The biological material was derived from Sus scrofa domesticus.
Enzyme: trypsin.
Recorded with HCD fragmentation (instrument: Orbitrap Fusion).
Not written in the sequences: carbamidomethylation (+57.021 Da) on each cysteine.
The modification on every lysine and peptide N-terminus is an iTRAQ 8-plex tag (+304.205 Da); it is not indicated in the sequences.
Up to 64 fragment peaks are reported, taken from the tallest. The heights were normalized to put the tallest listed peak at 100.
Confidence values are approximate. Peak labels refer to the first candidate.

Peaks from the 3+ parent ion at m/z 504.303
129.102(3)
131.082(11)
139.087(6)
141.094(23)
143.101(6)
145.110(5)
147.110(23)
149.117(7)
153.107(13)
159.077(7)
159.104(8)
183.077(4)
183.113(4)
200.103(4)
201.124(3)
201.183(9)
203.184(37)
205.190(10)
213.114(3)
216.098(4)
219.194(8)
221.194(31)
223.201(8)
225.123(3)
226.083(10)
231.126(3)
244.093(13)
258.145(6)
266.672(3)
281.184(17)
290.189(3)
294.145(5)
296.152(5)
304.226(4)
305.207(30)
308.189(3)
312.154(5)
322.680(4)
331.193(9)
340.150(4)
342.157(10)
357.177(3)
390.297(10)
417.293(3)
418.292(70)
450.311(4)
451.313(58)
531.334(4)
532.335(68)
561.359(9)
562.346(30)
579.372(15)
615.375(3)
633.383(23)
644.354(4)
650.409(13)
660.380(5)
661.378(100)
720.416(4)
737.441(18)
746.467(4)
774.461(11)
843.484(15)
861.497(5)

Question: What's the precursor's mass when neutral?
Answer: 1509.887 Da, obtained as 3 × (m/z − 1.00728).

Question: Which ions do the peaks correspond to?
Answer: y1 +K = 451.313, y2 +Q = 579.372, y2 2+ = 290.189, y3 +A = 650.409, y4 +S = 737.441, b1 +I = 418.292, b2 +N = 532.335, b3 +E = 661.378, b4 +L = 774.461, b5 +S = 861.497, y2-H2O = 561.359, y2-NH3 = 562.346, y4-NH3 = 720.416, b3-NH3 = 644.354, b5-H2O = 843.484, a1 = 390.297, a3 = 633.383, a4 = 746.467, SA-CO internal = 131.082, SA internal = 159.077, LS-H2O internal = 183.113, AQ internal = 200.103, LS internal = 201.124, NE-CO internal = 216.098, NE-H2O internal = 226.083, NE internal = 244.093

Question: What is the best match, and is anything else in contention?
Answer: INELSAQK [99%]